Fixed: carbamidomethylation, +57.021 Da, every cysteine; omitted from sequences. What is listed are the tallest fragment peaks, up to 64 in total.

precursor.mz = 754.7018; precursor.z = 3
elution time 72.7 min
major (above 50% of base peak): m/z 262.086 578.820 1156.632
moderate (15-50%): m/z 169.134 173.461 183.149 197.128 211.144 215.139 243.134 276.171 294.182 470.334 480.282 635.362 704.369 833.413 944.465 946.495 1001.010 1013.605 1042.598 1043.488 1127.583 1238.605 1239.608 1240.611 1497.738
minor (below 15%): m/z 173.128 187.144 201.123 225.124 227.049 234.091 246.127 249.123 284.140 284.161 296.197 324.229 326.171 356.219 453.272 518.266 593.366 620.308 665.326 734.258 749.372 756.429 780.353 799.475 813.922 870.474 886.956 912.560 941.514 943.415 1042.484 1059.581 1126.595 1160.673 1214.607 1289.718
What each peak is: 294.182: y_2, 197.128: y_3++, 480.282: y_4, 593.366: y_5, 756.429: y_6, 870.474: y_7, 941.514: y_8, 1127.583: y_10, 1214.607: y_11, 1497.738: y_13, 749.372: y_13++, 886.956: y_15++, 944.465: y_16++, 1001.010: y_17++, 262.086: b_2, 276.171: y_2-H2O, 234.091: a_2
Best match: TCIDFKPWSGEANYISVFK [99%]
Mass error: +0.4 ppm
Backbone bonds with an ion: 13 of 18

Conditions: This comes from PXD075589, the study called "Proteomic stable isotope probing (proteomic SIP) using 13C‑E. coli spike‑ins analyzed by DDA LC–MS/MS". Experimental condition: organism: mouse gut microbiome with Escherichia coli spike-in; material: feces peptides spiked with E. coli peptides; treatment: 13C-labeled E. coli peptide spike-in; dose: 2 atom% 13C. Cleavage enzyme: trypsin. The peptide ions were fragmented by HCD; the mass spectrometer was Orbitrap Fusion.